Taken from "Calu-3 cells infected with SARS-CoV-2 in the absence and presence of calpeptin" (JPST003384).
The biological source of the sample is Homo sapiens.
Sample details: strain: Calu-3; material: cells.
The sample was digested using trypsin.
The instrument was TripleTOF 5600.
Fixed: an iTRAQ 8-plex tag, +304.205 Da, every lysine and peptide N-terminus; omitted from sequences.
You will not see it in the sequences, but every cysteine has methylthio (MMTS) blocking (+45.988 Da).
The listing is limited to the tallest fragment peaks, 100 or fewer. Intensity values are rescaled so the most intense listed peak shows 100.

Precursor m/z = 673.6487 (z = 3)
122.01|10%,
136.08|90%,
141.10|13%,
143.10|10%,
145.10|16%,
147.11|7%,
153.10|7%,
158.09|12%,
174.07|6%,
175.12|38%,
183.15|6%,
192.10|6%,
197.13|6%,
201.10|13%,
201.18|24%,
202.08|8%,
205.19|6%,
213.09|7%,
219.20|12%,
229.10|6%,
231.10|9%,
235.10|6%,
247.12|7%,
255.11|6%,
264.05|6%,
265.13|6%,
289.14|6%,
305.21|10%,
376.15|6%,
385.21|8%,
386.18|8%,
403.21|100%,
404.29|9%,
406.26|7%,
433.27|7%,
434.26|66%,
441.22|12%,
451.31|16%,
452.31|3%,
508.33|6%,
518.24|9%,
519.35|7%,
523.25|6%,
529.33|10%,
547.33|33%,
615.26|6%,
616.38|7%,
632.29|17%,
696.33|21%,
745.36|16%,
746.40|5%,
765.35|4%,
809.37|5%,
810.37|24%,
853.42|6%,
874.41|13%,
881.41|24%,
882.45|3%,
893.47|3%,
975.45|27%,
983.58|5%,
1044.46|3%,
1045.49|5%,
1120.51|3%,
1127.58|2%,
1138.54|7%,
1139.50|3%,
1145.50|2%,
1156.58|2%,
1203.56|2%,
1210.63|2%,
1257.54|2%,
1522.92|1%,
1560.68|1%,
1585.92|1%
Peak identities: 136.08 immonium Y, 158.09 y1-17, 175.12 y1, 201.10 PM-28 internal, 229.10 PM internal, 231.10 TE internal, 264.05 CN internal, 289.14 y2-17, 305.21 intact tag, 386.18 y3-17, 403.21 y3, 406.26 a1, 434.26 b1, 518.24 y4, 519.35 a2, 529.33 b2-18, 547.33 b2, 615.26 y5-17, 632.29 y5, 696.33 b3, 745.36 y6, 810.37 b4, 853.42 a5, 874.41 y7, 881.41 b5, 975.45 y8, 1044.46 b6, 1120.51 y9-18, 1257.54 b8-17
First choice: EICNAYTELNDPMR (prob. 99%)
Modified residues: only the fixed ones; Elemental formula: C77[13C]7H135N22[15N]O28S3; Calculated monoisotopic mass: 2017.9214 Da; Precursor mass error: +1.4 ppm; Matched intensity: 66%; From protein: Lysine--tRNA ligase (KARS1, Q15046); Protein positions: 494-507; Species: Homo sapiens; Observed mass: 2017.924 Da